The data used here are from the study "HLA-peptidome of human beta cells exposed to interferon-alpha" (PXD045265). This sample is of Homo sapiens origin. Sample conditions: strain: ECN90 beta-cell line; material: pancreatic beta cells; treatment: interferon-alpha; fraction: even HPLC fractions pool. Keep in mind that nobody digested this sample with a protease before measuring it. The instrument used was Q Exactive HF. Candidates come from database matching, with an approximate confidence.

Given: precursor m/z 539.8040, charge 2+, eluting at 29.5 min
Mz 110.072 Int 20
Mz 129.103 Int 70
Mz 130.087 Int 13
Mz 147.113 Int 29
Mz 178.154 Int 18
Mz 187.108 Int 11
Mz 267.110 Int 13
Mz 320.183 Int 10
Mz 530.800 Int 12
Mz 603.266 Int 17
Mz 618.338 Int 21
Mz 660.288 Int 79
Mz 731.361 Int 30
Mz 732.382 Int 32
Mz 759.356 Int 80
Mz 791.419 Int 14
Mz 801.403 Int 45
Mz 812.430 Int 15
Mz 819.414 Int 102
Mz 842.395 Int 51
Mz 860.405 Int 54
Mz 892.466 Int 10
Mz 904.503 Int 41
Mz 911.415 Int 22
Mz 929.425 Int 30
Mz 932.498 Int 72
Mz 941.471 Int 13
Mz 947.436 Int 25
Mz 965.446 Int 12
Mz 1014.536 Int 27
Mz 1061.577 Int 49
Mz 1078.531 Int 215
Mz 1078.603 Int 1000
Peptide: RLYGQNSIK
ID confidence: high
Mods: none | Elemental formula: C47H79N15O14 | Calculated mass: 1077.5931 Da | Cleavages seen: 4 of 8 | Source protein: Tubulin polyglutamylase TTLL7 (TTLL7, Q6ZT98) | Taxon: Homo sapiens | Precursor neutral mass: 1077.593 Da | Order taken from the database: R1-Q5
What each peak is:
Mz 110.072 Int 20 <unassigned>
Mz 129.103 Int 70 <y1-H2O>
Mz 130.087 Int 13 <y1-NH3>
Mz 147.113 Int 29 <y1>
Mz 178.154 Int 18 <unassigned>
Mz 187.108 Int 11 <unassigned>
Mz 267.110 Int 13 <unassigned>
Mz 320.183 Int 10 <unassigned>
Mz 530.800 Int 12 <p-H2O 2+>
Mz 603.266 Int 17 <unassigned>
Mz 618.338 Int 21 <b5>
Mz 660.288 Int 79 <unassigned>
Mz 731.361 Int 30 <unassigned>
Mz 732.382 Int 32 <b6>
Mz 759.356 Int 80 <unassigned>
Mz 791.419 Int 14 <a7>
Mz 801.403 Int 45 <b7-H2O>
Mz 812.430 Int 15 <unassigned>
Mz 819.414 Int 102 <b7>
Mz 842.395 Int 51 <unassigned>
Mz 860.405 Int 54 <unassigned>
Mz 892.466 Int 10 <unassigned>
Mz 904.503 Int 41 <a8>
Mz 911.415 Int 22 <unassigned>
Mz 929.425 Int 30 <unassigned>
Mz 932.498 Int 72 <b8>
Mz 941.471 Int 13 <unassigned>
Mz 947.436 Int 25 <unassigned>
Mz 965.446 Int 12 <unassigned>
Mz 1014.536 Int 27 <unassigned>
Mz 1061.577 Int 49 <unassigned>
Mz 1078.531 Int 215 <unassigned>
Mz 1078.603 Int 1000 <p>
Likely also present: HEAQHGVTSL/2 at m/z 539.77, with b2 267.110, y3 320.183, b5 603.266, b6 660.288, b7 759.356, y8 812.430, b8 860.405, y9 941.471, b9 947.436